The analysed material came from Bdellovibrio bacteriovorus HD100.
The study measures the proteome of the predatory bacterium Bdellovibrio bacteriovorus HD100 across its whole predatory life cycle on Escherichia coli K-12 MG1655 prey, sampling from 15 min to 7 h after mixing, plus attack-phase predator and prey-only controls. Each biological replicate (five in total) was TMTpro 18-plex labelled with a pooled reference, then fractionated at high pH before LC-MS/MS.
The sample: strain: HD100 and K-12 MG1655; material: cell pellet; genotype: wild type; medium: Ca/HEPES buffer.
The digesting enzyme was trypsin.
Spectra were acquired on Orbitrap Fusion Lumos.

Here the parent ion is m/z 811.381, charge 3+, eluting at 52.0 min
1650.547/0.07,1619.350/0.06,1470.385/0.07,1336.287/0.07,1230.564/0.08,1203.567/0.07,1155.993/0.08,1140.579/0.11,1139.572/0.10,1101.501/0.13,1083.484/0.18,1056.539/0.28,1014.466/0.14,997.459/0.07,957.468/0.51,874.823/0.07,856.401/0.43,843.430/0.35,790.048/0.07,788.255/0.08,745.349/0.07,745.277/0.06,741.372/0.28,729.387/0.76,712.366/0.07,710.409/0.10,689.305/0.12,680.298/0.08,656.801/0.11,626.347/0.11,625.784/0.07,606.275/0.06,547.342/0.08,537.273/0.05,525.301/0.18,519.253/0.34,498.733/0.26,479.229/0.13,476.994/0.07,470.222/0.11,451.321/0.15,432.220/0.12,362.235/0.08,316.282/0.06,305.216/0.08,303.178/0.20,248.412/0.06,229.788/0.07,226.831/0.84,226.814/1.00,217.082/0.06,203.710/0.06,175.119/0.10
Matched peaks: 175.119 (y(1)) | 303.178 (y(2)) | 432.220 (y(3)) | 519.253 (y(4)) | 729.387 (y(6)) | 843.430 (y(7)) | 957.468 (y(8)) | 1056.539 (y(9)) | 1203.567 (y(10)) | 362.235 (b(1)) | 525.301 (b(2)) | 626.347 (b(3)) | 741.372 (b(4)) | 856.401 (b(5)) | 1014.466 (b(7)) | 1101.501 (b(8)) | 712.366 (y(6)-NH3) | 1139.572 (y(10)-CH4SO) | 1083.484 (b(8)-H2O) | 790.048 (prec-CH4SO^3) | 217.082 (internal TD) | 305.216 (whole tag) | 1140.579 (y(10)-CH4SO M+1)
Putative peptide: [+304.2071]-GYTDDTGSQM[+15.9949]VNNPLSEQR, secure
Modifications: a TMTpro tag on the N-terminus and oxidation on M10; Molecular formula: C93[13C]7H159N27[15N]2O39S; Calculated mass: 2431.1246 Da; Intensity explained: 53%; Backbone bonds with an ion: 16 of 18; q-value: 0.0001; Organism: Bdellovibrio bacteriovorus; Measured neutral mass: 2431.121 Da; Order taken from the database: T6-G7, P14-L15